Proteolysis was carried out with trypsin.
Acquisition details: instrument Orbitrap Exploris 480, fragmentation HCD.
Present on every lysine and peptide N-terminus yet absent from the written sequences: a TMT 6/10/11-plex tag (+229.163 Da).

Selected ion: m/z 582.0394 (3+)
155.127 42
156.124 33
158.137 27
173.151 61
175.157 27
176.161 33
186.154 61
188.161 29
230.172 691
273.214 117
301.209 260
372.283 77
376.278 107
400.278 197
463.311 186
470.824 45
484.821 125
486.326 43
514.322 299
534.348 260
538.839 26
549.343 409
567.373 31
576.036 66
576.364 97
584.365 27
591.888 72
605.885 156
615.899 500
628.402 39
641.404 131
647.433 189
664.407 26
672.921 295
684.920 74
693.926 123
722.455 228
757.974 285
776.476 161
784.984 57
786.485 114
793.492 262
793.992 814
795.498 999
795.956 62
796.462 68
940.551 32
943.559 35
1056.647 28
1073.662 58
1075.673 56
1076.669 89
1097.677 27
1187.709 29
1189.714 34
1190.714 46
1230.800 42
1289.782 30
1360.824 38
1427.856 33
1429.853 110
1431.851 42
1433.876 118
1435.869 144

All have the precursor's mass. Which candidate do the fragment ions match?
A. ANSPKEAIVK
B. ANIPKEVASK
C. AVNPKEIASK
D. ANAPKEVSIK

C.

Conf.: confident
Identified fragments:
- 230.172: intact tag
- 273.214: a1
- 301.209: b1
- 372.283: a2
- 376.278: y1
- 400.278: b2
- 463.311: y2
- 484.821: b5 2+
- 486.326: a3
- 514.322: b3
- 534.348: y3
- 549.343: b6 2+
- 567.373: y6 2+
- 576.036: prec-H2O 3+
- 576.364: prec-NH3 3+
- 584.365: PKE internal
- 605.885: b7 2+
- 615.899: y7 2+
- 641.404: b8 2+
- 647.433: y4
- 664.407: y8-NH3 2+
- 672.921: y8 2+
- 684.920: b9 2+
- 722.455: y9 2+
- 776.476: y5
- 1097.677: b6
- 1230.800: y7